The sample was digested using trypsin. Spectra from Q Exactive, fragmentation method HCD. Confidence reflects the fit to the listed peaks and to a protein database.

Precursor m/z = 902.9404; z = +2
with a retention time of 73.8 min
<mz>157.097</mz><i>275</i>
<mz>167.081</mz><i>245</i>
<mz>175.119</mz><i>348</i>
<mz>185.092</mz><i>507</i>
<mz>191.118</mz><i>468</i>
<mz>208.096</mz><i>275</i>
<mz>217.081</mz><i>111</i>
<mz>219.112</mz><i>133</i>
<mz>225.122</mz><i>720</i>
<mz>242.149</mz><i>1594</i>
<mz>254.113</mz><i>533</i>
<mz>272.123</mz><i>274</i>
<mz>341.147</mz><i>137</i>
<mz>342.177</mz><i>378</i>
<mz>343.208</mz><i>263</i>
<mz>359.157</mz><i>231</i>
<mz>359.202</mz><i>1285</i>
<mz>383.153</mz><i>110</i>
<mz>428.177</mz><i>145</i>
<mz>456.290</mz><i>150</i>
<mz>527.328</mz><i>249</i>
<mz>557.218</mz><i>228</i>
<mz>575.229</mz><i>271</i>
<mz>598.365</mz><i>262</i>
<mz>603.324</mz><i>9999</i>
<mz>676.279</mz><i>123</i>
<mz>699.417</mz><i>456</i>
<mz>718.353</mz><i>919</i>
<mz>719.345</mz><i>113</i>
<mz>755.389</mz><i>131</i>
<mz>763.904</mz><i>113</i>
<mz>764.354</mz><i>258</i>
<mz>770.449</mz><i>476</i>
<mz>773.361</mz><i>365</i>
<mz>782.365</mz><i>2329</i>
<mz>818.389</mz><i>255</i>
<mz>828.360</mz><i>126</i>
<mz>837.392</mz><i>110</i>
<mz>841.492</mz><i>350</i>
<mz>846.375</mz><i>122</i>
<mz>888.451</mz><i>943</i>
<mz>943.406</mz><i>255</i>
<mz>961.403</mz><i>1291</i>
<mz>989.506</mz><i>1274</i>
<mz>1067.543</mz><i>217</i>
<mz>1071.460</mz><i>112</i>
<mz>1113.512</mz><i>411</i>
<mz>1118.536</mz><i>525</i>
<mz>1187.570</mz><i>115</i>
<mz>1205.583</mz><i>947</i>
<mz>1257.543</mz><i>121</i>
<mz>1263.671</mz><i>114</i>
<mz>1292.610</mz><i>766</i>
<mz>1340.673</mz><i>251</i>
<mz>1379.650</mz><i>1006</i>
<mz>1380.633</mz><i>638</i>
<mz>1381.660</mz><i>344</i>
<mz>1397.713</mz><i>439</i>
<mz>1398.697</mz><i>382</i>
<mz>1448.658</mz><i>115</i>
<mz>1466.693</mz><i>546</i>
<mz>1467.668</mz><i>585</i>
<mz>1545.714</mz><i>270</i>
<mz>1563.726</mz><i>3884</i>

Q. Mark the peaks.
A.
y1+	175.119
y3+	359.202
y5+	603.324
y6+	718.353
y8+	888.451
y9+	989.506
y10+	1118.536
y11+	1205.583
y12+	1292.610
y13+	1379.650
y14+	1466.693
y15+	1563.726
y15++	782.365
b2+	242.149
y3-NH3+	342.177
y11-H2O+	1187.570
y14-H2O+	1448.658
y15-H2O+	1545.714
y15-H2O++	773.361
y16-H2O++	837.392
b2-NH3+	225.122
int(PS-CO)	157.097
int(PS-H2O)	167.081
int(PS)	185.092
int(SE)	217.081
int(PSS-H2O)	254.113
int(PSS)	272.123
int(PSSS)	359.157
int(PSSSSE)	575.229

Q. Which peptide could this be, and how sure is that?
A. LQPSSSSETGLDPFPSR (0.99)

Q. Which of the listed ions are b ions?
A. b2.

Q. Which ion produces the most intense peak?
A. You are looking at y5+ at m/z 603.324, which corresponds to the last 5 residues (PFPSR), charge 1+.

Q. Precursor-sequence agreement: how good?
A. The calculated m/z equals 902.9392; accordingly, the error equals +1.3 ppm.

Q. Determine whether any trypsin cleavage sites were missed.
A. None were missed.